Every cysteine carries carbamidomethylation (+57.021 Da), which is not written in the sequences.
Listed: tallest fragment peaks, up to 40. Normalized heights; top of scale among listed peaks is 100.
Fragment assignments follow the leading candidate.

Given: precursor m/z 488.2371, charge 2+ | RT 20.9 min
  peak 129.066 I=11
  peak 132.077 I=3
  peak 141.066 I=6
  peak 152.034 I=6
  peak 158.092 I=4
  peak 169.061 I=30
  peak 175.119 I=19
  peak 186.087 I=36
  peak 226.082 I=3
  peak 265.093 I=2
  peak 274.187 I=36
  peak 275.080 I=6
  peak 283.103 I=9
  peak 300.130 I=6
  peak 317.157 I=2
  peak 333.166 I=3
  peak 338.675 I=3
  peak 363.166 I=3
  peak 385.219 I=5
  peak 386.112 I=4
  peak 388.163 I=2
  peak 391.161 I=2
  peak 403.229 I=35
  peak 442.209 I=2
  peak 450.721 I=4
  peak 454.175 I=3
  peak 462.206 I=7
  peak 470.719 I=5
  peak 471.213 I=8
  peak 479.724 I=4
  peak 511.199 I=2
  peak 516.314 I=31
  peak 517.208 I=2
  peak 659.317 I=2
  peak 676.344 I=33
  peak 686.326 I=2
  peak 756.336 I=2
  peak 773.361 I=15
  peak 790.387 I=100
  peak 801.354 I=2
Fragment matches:
  175.12 y1
  274.19 y2
  403.23 y3
  516.31 y4
  676.34 y5
  338.68 y5^2
  790.39 y6
  186.09 b2
  300.13 b3
  801.35 b7
  385.22 y3-H2O
  659.32 y5-NH3
  773.36 y6-NH3
  450.72 y7-H2O^2
  169.06 b2-NH3
  283.10 b3-NH3
  158.09 a2
  479.72 precursor-NH3^2
  275.08 int. NC
  388.16 int. NCL
  517.21 int. NCLE
Sequence: GQNCLEVR
Estimated confidence: confident, 99%
PTMs: only the fixed ones
Monoisotopic mass: 974.4604 Da
Precursor mass error: -0.7 ppm
Intensity explained: 83%
Backbone bonds with an ion: 6 of 7
Measured neutral mass: 974.460 Da
Order not fixed by the main ion series: G1-Q2

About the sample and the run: Conditions of this sample: run type: standard. Spectra were acquired by HCD fragmentation. The peptides are synthetic standards.